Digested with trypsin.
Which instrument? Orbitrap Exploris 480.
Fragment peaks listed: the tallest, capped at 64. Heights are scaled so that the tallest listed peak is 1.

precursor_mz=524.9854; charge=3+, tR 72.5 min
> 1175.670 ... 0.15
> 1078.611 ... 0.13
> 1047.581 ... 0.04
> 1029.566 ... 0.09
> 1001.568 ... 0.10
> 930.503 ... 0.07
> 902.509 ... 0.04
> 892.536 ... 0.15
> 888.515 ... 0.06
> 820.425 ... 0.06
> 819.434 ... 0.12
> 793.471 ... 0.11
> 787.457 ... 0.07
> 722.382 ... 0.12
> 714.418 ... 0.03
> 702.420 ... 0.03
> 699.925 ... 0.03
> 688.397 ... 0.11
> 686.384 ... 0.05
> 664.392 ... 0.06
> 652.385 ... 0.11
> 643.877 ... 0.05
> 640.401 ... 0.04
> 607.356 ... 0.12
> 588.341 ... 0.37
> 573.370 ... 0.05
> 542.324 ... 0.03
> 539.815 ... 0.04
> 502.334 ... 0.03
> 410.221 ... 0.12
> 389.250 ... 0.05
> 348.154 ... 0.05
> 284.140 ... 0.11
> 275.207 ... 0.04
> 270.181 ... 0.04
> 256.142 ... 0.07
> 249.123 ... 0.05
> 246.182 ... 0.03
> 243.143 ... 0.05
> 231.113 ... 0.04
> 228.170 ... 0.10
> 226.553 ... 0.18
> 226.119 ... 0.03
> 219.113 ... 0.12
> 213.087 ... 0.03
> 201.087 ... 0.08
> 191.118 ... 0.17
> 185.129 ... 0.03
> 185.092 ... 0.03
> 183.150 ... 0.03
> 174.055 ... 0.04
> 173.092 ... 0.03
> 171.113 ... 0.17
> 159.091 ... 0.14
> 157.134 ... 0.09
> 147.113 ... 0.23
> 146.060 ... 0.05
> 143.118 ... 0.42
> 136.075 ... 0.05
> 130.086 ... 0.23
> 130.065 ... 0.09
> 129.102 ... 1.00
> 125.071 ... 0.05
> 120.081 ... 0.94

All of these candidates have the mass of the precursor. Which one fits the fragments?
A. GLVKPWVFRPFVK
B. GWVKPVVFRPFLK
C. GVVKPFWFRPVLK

A: GLVKPWVFRPFVK. Matched b and y ion counts: 13 for A, 1 for B and 1 for C.

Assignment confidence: 0.99
Ions assigned: 120.081 -> immonium F; 129.102 -> y1-H2O; 130.086 -> y1-NH3; 143.118 -> a2; 147.113 -> y1; 159.091 -> immonium W; 171.113 -> b2; 228.170 -> y2-H2O; 246.182 -> y2; 256.142 -> int PW-CO; 270.181 -> b3; 284.140 -> int PW; 539.815 -> y8²⁺; 542.324 -> b9²⁺; 588.341 -> y9²⁺; 643.877 -> y10-NH3²⁺; 652.385 -> y10²⁺; 664.392 -> b11²⁺; 793.471 -> y6; 892.536 -> y7; 1078.611 -> y8; 1175.670 -> y9